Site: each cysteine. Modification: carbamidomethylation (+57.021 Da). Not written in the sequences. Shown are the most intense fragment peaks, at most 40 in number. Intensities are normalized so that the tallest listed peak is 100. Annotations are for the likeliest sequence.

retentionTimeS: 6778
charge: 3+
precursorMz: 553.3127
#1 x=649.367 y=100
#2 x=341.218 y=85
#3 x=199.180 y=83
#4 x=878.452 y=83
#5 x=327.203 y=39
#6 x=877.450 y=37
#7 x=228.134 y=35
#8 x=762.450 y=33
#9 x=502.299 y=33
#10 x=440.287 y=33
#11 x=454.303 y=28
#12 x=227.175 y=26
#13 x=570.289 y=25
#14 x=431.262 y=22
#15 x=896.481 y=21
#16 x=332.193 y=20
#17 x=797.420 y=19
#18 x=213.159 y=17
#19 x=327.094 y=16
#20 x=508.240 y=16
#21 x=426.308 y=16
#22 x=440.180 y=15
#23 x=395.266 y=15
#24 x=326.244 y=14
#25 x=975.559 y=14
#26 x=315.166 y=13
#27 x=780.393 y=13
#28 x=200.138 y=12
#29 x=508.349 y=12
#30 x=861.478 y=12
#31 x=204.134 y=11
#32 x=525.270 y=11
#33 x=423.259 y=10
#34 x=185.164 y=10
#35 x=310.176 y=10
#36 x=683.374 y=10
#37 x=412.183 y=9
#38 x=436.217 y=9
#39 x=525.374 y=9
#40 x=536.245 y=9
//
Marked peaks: 185.164 internal-VI-CO; 199.180 a2; 200.138 internal-NI-CO; 204.134 y2; 213.159 internal-VI; 227.175 b2; 228.134 internal-NI; 315.166 y3-NH3; 327.203 internal-INV; 332.193 y3; 431.262 y4; 440.287 internal-INVI; 502.299 y5; 570.289 b5; 649.367 y6; 683.374 b6; 762.450 y7; 780.393 b7-NH3; 797.420 b7; 896.481 b8; 975.559 y9
First choice: LIDNNINVIFAVQGK
Confidence: 99%
Alternative assignments: none close
Chemical formula: C75H124N20O22
Intensity explained: 59%
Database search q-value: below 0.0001
Protein: Integrin beta-8 (ITGB8, P26012)
Organism: Homo sapiens

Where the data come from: Sampled organism(s): Homo sapiens. Recorded for this sample: material: retinal pigment epithelium, organelle-enriched fraction; clinical group: early AMD (Minnesota Grading System stage 2). The digest was prepared with trypsin. The measurements were made on Orbitrap Fusion Lumos.